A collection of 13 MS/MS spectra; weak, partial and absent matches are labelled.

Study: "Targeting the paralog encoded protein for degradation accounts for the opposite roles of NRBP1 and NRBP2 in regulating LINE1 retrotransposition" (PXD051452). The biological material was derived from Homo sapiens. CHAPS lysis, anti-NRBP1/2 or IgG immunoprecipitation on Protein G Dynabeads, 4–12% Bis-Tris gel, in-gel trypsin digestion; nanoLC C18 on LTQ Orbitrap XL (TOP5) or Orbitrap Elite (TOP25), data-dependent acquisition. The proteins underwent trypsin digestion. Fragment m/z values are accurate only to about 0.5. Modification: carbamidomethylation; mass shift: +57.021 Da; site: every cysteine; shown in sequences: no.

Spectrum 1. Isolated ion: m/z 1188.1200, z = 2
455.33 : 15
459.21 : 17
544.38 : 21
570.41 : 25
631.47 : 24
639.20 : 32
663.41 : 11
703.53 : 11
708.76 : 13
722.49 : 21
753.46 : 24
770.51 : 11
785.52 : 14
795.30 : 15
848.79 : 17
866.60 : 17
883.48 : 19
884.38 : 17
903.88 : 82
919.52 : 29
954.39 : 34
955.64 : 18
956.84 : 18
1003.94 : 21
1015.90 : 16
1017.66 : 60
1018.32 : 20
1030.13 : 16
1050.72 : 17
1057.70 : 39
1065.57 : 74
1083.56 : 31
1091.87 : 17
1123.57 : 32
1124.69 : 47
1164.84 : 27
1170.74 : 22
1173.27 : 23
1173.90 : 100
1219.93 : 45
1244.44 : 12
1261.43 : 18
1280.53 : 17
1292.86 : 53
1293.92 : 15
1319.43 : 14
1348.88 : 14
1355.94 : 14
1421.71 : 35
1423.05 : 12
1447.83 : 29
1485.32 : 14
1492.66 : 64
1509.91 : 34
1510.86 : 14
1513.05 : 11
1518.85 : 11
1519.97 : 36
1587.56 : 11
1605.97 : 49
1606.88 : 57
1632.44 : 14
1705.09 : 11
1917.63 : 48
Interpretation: (+26)-SLDLDSIIAEVKAQYEDIAQK
Conf.: 0.80
Lower-ranked matches: none in contention
Assigned peaks: 459.21: y4+ | 703.53: y6+ +ED | 866.60: y7+ +Y | 1065.57: y9+ +AQ | 1292.86: y11+ +VK | 1421.71: y12+ +E | 1492.66: y13+ +A | 1605.97: y14+ +I | 903.88: y16++ +SI | 1017.66: y18++ +LD | 455.33: b4+ | 570.41: b5+ +D | 770.51: b7+ +SI | 883.48: b8+ +I | 954.39: b9+ +A | 1083.56: b10+ +E | 1509.91: b14+ | 639.20: b6-H2O+ | 1293.92: y11+ iso1 | 1510.86: b14+ iso1 | 1606.88: y14+ iso1

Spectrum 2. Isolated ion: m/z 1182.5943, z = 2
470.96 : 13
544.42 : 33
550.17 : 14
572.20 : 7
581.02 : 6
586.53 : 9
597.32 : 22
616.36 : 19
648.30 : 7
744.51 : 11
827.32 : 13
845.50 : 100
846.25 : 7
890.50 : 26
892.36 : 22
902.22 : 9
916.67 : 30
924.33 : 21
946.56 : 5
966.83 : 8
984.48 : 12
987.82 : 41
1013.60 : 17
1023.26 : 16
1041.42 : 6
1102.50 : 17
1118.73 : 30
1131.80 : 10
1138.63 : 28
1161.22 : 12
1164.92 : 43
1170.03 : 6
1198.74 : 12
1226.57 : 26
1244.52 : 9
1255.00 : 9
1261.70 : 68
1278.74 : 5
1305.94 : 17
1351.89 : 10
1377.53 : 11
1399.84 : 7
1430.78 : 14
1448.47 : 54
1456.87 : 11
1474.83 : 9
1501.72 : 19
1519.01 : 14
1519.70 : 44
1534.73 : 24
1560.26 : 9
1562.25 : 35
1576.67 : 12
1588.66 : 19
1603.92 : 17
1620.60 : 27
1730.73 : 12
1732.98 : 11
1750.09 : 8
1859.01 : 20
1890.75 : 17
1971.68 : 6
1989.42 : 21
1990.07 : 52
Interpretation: (+26)-EVAAFAQFGSDLDAATQQLLSR
Conf.: 0.90
Lower-ranked matches: none in contention
Backbone bonds with an ion: 11 of 21; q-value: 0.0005; Species: Homo sapiens; Order taken from the database: E1-A4, Q7-F8, G9-L12, Q18-L19, L20-R22
Assigned peaks: 616.36: y5+ | 744.51: y6+ +Q | 845.50: y7+ +T | 916.67: y8+ +A | 987.82: y9+ +A | 1102.50: y10+ +D | 1474.83: y14+ | 1750.09: y16+ +QF | 984.48: y18++ +FA | 544.42: b5+ | 890.50: b8+ +AQF | 1377.53: b13+ | 1448.47: b14+ +A | 1519.70: b15+ +A | 1620.60: b16+ +T | 1990.07: b19+ +QQL | 1198.74: y11-NH3+ | 1399.84: y13-H2O+ | 597.32: b6-H2O+ | 1244.52: b12-H2O+ | 1430.78: b14-H2O+ | 1501.72: b15-H2O+ | 1730.73: b17-H2O+ | 1859.01: b18-H2O+ | 1603.92: y15-H2O+ or b16-NH3+

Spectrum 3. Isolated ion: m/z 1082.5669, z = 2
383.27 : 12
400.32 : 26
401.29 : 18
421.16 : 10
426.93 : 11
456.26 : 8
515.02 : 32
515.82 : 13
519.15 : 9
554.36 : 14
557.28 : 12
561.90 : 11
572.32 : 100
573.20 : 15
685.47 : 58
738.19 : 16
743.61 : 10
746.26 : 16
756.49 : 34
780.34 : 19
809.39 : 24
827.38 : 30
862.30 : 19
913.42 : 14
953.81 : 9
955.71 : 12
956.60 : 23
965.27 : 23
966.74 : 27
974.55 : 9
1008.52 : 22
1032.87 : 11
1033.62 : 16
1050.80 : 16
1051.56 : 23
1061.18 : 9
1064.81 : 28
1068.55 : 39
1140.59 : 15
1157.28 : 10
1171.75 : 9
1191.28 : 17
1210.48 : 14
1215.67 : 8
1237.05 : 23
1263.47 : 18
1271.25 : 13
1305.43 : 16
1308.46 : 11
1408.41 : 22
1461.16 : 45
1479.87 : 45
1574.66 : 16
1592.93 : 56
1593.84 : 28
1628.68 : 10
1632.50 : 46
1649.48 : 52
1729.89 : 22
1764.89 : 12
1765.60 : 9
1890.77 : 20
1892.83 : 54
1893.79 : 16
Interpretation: E(me)TYEVLLSFIQAALGDQPR
Conf.: 0.45
Lower-ranked matches: ETYE(me)VLLSFIQAALGDQPR (prob. 0.45)
Positional isomers that this scan does not fully resolve.
Species: Homo sapiens
Assigned peaks for the leading candidate: 400.32: y3+ +QPR | 515.02: y4+ +D | 572.32: y5+ +G | 685.47: y6+ +L | 756.49: y7+ +A | 827.38: y8+ +A | 955.71: y9+ +Q | 1068.55: y10+ +I | 1215.67: y11+ +F | 862.30: b7+ | 1479.87: b13+ | 1592.93: b14+ +L | 1764.89: b16+ +GD | 1892.83: b17+ +Q | 383.27: y3-NH3+ | 554.36: y5-H2O+ | 809.39: y8-H2O+ | 1051.56: y10-NH3+ | 519.15: b4-H2O+ | 515.82: y4+ iso1 | 573.20: y5+ iso1 | 1593.84: b14+ iso1 | 1893.79: b17+ iso1

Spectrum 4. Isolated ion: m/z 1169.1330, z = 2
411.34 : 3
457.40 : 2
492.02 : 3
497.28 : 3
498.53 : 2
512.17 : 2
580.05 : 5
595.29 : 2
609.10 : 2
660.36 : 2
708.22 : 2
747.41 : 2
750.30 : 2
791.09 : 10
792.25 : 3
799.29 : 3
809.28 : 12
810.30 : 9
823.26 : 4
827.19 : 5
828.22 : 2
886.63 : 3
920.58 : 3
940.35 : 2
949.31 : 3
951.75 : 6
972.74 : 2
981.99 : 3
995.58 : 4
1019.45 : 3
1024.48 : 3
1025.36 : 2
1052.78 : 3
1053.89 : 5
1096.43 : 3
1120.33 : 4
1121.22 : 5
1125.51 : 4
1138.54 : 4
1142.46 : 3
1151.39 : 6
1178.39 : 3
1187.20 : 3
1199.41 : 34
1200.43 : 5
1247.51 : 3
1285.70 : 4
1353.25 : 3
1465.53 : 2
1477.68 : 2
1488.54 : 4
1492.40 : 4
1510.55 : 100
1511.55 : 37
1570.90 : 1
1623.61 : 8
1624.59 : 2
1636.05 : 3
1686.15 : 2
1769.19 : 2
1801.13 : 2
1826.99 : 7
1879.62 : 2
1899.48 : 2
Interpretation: LGEIVTTIPTIGFNVE(me)TVEYK
Conf.: 0.20
Lower-ranked matches: LGEIVTTIPTIGFNVETVE(me)YK (prob. 0.15)
Positional isomers that this scan does not fully resolve.
Assigned peaks for the leading candidate: 995.58: y8+ | 1142.46: y9+ +F | 1199.41: y10+ +G | 1510.55: y13+ +PTI | 1623.61: y14+ +I | 1019.45: y18++ | 512.17: b5+ | 827.19: b8+ +TTI | 1138.54: b11+ +PTI | 1125.51: y9-NH3+ | 595.29: b6-H2O+ | 809.28: b8-H2O+ | 799.29: a8+ | 828.22: b8+ iso1 | 1200.43: y10+ iso1 | 1511.55: y13+ iso1 | 1624.59: y14+ iso1

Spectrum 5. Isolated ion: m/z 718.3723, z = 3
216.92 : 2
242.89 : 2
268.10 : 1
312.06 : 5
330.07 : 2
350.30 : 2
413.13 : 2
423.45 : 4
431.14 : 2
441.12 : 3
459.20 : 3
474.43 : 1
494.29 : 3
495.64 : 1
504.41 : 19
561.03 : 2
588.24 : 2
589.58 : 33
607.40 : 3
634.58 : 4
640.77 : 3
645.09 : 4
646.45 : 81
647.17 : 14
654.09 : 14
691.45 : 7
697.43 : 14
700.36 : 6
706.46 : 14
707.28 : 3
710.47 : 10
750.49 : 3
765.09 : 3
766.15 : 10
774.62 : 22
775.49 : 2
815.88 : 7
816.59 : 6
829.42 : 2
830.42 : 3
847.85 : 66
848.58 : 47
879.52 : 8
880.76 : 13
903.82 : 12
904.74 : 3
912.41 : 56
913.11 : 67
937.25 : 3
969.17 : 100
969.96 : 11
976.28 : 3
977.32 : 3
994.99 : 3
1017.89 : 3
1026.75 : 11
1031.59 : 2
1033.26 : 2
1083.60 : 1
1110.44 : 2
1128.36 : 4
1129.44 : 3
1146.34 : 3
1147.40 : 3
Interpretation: TDLEM(ox)QIEGLKEE(me)LAYLK
Conf.: 0.75
Lower-ranked matches: TDLEM(ox)QIEGLKE(me)ELAYLK (prob. 0.15)
Positional isomers that this scan does not fully resolve.
Species: Homo sapiens
Assigned peaks for the leading candidate: 423.45: y3+ +YLK | 494.29: y4+ +A | 607.40: y5+ +L | 750.49: y6+ +E(me) | 879.52: y7+ +E | 504.41: y8++ +K | 561.03: y9++ +L | 589.58: y10++ +G | 654.09: y11++ +E | 710.47: y12++ +I | 774.62: y13++ +Q | 847.85: y14++ +M(ox) | 912.41: y15++ +E | 969.17: y16++ +L | 646.45: y16+++ | 1026.75: y17++ +D | 216.92: b2+ +TD | 459.20: b4+ +LE | 976.28: b8+ | 1033.26: b9+ +G | 1146.34: b10+ +L | 312.06: b3-H2O+ | 441.12: b4-H2O+ | 588.24: b5-H2O+ | 829.42: b7-H2O+ | 903.82: y15-H2O++ or y15-NH3++ | 977.32: b8+ iso1 | 1147.40: b10+ iso1

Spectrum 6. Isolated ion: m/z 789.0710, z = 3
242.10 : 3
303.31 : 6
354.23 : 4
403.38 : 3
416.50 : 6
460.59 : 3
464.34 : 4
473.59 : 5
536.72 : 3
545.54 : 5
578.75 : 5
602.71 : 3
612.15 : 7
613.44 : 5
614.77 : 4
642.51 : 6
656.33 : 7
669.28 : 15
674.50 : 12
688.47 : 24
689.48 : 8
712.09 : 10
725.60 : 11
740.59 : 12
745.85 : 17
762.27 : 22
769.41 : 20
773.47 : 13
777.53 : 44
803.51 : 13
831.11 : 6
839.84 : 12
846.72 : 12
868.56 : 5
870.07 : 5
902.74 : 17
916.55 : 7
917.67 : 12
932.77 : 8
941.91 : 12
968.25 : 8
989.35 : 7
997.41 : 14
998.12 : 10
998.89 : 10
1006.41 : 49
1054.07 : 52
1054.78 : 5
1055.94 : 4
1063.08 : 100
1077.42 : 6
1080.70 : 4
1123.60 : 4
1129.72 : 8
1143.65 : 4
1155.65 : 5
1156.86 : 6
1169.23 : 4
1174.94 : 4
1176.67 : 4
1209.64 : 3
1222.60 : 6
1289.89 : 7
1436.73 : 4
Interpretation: LQLEETDHQKNLLD(me)EELQR
Conf.: 0.40
Lower-ranked matches: LQLEETDHQKNLLDE(me)ELQR (prob. 0.35); LQLEETDHQKNLLDEE(me)LQR (prob. 0.10)
Positional isomers that this scan does not fully resolve.
Species: Homo sapiens
Assigned peaks for the leading candidate: 303.31: y2+ +QR | 674.50: y5+ +EEL | 803.51: y6+ +D(me) | 916.55: y7+ +L | 1143.65: y9+ +NL | 941.91: y15++ | 1006.41: y16++ +E | 242.10: b2+ +LQ | 613.44: b5+ +LEE | 1222.60: b10+ | 669.28: b11++ +N | 725.60: b12++ +L | 846.72: b14++ +LD(me) | 688.47: b17+++ +EEL | 656.33: y5-H2O+ | 997.41: y16-H2O++ or y16-NH3++

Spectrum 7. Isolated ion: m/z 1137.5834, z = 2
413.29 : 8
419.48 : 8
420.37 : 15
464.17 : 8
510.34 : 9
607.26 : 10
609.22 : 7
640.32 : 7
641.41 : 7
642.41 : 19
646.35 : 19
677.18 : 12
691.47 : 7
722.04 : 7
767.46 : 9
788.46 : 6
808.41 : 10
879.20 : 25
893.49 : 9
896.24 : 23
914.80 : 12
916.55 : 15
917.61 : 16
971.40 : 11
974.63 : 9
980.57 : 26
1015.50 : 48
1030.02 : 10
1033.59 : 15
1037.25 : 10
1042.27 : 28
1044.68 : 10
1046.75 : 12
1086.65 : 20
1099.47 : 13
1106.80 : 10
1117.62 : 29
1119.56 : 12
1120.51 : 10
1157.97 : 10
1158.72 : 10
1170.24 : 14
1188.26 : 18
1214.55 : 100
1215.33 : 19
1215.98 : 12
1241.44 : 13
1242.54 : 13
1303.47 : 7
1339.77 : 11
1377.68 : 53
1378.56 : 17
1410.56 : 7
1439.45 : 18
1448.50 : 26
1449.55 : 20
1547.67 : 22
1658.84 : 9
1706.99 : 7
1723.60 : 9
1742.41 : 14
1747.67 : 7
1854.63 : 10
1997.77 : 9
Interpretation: no peptide assigned

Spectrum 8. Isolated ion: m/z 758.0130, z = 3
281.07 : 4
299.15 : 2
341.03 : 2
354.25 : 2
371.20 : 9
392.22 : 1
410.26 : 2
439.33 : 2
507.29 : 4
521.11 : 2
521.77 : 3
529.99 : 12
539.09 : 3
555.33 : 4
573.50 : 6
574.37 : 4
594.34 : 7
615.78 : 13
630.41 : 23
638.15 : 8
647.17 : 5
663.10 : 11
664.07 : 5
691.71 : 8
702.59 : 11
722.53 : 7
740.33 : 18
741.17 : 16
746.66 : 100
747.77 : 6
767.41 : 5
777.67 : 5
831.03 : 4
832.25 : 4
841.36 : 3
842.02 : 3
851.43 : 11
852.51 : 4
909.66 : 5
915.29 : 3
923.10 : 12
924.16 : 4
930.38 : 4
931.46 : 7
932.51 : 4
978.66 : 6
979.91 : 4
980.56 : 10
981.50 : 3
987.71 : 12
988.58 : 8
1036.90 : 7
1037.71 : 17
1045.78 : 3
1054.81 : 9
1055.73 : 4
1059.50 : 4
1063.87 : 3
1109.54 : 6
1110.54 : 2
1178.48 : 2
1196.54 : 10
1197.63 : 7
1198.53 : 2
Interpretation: QAVEM(diox)KNDKSEEEQSSSSVK
Conf.: 0.90
Lower-ranked matches: none in contention
Backbone bonds with an ion: 12 of 19; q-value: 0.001; Species: Homo sapiens; Order taken from the database: Q1-A2, K6-D8, S16-K20
Assigned peaks: 507.29: y5+ | 594.34: y6+ +S | 722.53: y7+ +Q | 851.43: y8+ +E | 980.56: y9+ +E | 1109.54: y10+ +E | 555.33: y10++ | 1196.54: y11+ +S | 663.10: y12++ +K | 841.36: y15++ +KND | 923.10: y16++ +M(diox) | 615.78: y16+++ | 987.71: y17++ +E | 1036.90: y18++ +V | 691.71: y18+++ | 299.15: b3+ +QAV | 930.38: b8-H2O+ | 931.46: b8-NH3+ | 1059.50: b9-NH3+ | 529.99: b9-H2O++ | 702.59: b12-H2O++ | 1054.81: b19-H2O++ or b19-NH3++ | 852.51: y8+ iso1 | 932.51: b8-NH3+ iso1 | 981.50: y9+ iso1 | 1110.54: y10+ iso1 | 1197.63: y11+ iso1

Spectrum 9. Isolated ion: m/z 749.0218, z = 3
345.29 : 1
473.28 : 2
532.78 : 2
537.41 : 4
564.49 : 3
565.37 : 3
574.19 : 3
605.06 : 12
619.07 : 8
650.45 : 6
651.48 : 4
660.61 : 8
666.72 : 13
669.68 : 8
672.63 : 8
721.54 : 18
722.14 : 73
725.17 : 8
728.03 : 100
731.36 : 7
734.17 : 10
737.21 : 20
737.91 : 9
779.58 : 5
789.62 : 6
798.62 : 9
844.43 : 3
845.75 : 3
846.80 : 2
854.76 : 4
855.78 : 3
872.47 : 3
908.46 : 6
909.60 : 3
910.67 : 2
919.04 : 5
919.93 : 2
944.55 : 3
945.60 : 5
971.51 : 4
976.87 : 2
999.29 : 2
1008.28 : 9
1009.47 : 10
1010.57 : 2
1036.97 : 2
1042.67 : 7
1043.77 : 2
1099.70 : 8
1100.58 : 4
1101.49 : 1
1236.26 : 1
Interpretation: TEELNREVAGHTEQ(deam)LQM(ox)SR
Conf.: 0.90
Lower-ranked matches: none in contention
Backbone bonds with an ion: 12 of 18; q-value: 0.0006; Species: Homo sapiens; Order taken from the database: T1-E2, E3-L4, N5-E7, M17-R19
Assigned peaks: 537.41: y4+ | 650.45: y5+ +L | 779.58: y6+ +Q(deam) | 908.46: y7+ +E | 1009.47: y8+ +T | 574.19: y9++ +H | 1008.28: y17++ | 473.28: b4+ | 872.47: b7+ +NRE | 971.51: b8+ +V | 1042.67: b9+ +A | 1099.70: b10+ +G | 619.07: b11++ +H | 669.68: b12++ +T | 734.17: b13++ +E | 798.62: b14++ +Q(deam) | 919.04: b16++ +LQ | 660.61: b12-H2O++ | 725.17: b13-H2O++ | 909.60: y7+ iso1 | 1010.57: y8+ iso1 | 1043.77: b9+ iso1 | 1100.58: b10+ iso1

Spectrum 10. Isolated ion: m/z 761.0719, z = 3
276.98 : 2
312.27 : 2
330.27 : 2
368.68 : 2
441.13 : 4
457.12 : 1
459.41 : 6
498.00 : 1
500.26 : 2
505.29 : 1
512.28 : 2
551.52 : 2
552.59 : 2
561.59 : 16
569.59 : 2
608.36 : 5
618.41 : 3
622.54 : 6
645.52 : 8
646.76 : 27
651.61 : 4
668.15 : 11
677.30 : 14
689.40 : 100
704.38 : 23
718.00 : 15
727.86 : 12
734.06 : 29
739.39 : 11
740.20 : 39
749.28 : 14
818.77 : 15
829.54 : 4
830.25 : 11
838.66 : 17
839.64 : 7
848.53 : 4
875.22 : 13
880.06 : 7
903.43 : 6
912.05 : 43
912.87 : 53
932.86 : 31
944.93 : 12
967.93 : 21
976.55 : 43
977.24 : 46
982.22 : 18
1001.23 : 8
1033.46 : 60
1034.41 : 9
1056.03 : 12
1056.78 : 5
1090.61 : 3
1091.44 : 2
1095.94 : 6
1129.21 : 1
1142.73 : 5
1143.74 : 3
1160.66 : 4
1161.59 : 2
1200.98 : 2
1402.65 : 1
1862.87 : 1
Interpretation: TDLEM(ox)QIE(me)GLKEELAYLKK
Conf.: 0.90
Lower-ranked matches: none in contention
Backbone bonds with an ion: 11 of 18; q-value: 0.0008; Species: Homo sapiens; Order taken from the database: G9-L10, K11-L14, Y16-K19
Assigned peaks: 551.52: y4+ | 622.54: y5+ +A | 561.59: y9++ | 646.76: y11++ +GL | 718.00: y12++ +E(me) | 838.66: y14++ +QI | 912.05: y15++ +M(ox) | 608.36: y15+++ | 976.55: y16++ +E | 651.61: y16+++ | 1033.46: y17++ +L | 689.40: y17+++ | 1090.61: y18++ +D | 727.86: y18+++ | 330.27: b3+ +TDL | 459.41: b4+ +E | 734.06: b6+ +M(ox)Q | 1160.66: b10+ | 441.13: b4-H2O+ | 967.93: y16-H2O++ or y16-NH3++ | 1161.59: b10+ iso1

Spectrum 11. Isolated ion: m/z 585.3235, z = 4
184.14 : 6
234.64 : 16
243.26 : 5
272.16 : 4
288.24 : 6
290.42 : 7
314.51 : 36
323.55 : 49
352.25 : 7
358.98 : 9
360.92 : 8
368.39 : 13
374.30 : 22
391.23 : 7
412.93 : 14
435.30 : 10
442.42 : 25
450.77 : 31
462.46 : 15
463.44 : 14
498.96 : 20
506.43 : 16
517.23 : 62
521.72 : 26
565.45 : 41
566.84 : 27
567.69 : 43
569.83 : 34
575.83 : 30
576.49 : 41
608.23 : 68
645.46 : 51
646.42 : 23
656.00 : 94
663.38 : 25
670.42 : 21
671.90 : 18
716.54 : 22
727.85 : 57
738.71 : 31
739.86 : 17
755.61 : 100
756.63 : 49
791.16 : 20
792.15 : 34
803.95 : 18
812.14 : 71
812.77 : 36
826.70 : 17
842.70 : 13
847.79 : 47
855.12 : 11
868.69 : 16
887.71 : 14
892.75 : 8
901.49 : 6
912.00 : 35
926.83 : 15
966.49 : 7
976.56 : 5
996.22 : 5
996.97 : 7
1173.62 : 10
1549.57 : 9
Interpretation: LKAEAELLQQQKELAQE(me)QAR
Conf.: 0.40
Lower-ranked matches: none in contention
Assigned peaks: 374.30: y3+ +QAR | 517.23: y4+ +E(me) | 645.46: y5+ +Q | 323.55: y5++ | 716.54: y6+ +A | 358.98: y6++ | 608.23: y10++ | 671.90: y11++ +Q | 442.42: b4+ | 868.69: b8+ | 498.96: b9++ +Q | 812.14: b14++ | 847.79: b15++ +A | 565.45: b15+++ | 912.00: b16++ +Q | 656.00: b17+++ +E(me) | 755.61: b7+ or b13++ | 646.42: y5+ iso1

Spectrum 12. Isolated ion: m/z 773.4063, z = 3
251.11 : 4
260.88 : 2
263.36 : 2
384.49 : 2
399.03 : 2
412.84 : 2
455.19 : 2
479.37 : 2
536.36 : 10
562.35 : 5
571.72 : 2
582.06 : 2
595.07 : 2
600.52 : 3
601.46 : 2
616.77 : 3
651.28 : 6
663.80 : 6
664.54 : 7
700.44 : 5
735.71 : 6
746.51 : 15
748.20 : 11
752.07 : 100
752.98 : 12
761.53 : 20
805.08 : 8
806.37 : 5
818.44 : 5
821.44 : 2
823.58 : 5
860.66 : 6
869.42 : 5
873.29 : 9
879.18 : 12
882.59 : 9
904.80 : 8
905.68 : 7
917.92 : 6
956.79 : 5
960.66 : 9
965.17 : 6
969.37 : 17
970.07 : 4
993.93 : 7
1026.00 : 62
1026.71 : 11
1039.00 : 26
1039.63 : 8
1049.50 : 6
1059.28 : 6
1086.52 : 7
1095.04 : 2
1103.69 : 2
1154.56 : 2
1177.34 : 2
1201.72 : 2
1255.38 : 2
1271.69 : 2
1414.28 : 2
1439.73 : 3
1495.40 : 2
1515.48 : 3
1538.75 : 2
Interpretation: (+26)-LKLEAELGNM(ox)QGLVEDFKNK
Conf.: 0.85
Lower-ranked matches: none in contention
Backbone bonds with an ion: 13 of 19; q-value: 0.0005; Species: Homo sapiens; Order taken from the database: L1-K2, G8-Q11, F17-N19
Assigned peaks: 536.36: y4+ | 651.28: y5+ +D | 879.18: y7+ +VE | 1049.50: y9+ +GL | 748.20: y13++ | 805.08: y14++ +L | 869.42: y15++ +E | 904.80: y16++ +A | 969.37: y17++ +E | 1026.00: y18++ +L | 823.58: b7+ | 663.80: b12++ | 1439.73: b13+ +L | 1538.75: b14+ +V | 1086.52: b19++ | 960.66: y17-H2O++ | 251.11: b2-NH3+ | 806.37: b7-NH3+ | 562.35: b10-H2O++

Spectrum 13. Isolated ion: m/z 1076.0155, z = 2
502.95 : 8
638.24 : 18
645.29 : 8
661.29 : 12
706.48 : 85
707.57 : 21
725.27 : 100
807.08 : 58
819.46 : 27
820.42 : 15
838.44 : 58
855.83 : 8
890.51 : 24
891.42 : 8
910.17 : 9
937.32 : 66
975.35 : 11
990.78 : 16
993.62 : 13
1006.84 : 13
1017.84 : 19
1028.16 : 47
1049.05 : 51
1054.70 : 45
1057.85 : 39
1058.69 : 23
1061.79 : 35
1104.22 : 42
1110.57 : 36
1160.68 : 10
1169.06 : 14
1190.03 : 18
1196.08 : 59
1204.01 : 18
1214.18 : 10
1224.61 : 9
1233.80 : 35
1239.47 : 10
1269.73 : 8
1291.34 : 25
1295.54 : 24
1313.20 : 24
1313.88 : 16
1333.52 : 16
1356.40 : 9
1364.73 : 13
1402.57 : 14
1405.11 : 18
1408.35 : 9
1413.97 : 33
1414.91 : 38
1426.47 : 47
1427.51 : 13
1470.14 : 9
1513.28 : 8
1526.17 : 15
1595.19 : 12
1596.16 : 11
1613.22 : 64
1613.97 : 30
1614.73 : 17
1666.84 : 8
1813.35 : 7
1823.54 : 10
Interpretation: (+26)-ELQSQISDTSVVLSM(ox)DNSR
Conf.: 0.35
Lower-ranked matches: none in contention
Assigned peaks: 638.24: y5+ | 838.44: y7+ +LS | 937.32: y8+ +V | 1224.61: y11+ +TSV | 1426.47: y13+ +SD | 1028.16: b9+ | 661.29: y12-H2O++ | 910.17: b8-NH3+ | 1295.54: b12-H2O+ | 725.27: b6+ or y6+ | 1427.51: y13+ iso1